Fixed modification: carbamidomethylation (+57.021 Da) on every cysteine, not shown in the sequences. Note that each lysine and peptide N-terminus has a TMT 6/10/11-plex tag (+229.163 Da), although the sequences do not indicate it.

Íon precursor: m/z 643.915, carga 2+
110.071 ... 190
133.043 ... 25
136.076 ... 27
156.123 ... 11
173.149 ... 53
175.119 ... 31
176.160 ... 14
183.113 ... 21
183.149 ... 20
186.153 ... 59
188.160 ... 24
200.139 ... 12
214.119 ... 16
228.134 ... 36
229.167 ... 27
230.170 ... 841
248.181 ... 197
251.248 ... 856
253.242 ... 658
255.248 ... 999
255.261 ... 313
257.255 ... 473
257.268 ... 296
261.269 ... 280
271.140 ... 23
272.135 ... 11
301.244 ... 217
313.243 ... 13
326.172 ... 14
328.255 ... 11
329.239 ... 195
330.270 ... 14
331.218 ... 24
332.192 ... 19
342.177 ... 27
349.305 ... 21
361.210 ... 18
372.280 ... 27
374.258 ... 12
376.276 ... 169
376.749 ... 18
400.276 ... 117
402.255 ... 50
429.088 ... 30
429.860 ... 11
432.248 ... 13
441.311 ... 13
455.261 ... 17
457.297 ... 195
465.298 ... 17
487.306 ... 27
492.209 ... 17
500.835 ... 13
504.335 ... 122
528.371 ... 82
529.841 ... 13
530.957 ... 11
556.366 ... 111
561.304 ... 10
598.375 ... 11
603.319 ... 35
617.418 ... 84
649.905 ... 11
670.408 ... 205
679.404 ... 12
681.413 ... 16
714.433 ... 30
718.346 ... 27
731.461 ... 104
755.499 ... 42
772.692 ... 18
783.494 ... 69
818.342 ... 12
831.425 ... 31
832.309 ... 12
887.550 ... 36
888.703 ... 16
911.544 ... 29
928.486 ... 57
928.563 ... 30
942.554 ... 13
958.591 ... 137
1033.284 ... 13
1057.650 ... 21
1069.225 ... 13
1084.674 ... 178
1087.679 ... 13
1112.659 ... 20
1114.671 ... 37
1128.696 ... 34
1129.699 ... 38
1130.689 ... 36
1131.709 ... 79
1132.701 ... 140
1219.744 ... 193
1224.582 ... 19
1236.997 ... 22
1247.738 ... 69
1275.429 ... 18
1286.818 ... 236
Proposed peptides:
1. VAGVNLQK [99%]
Modifications: only the fixed ones
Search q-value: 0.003
Organism: Cyprinodon variegatus
Observed mass: 1285.815 Da
Assignments: 230.170 tag ion, 301.244 a(1), 329.239 b(1), 372.280 a(2), 376.276 y(1), 400.276 b(2), 457.297 b(3), 487.306 y(2)-NH3, 504.335 y(2), 528.371 a(4), 556.366 b(4), 617.418 y(3), 670.408 b(5), 714.433 y(4)-NH3, 731.461 y(4), 755.499 a(6), 783.494 b(6), 887.550 y(6), 911.544 b(7), 958.591 y(7), 1286.818 precursor

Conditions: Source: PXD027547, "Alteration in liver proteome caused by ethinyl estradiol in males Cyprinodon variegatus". The sample derives from Cyprinodon variegatus. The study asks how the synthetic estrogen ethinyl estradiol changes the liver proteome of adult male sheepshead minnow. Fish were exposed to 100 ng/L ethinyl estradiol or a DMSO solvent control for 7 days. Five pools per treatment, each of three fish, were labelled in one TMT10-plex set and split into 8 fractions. The sample: run type: fraction series; material: liver; sex: male; TMT mix: 5 ethinyl estradiol 100 ng/L pools and 5 solvent control (DMSO) pools; time: 7 days exposure. Proteolysis: trypsin. MS instrument: LTQ Orbitrap Elite.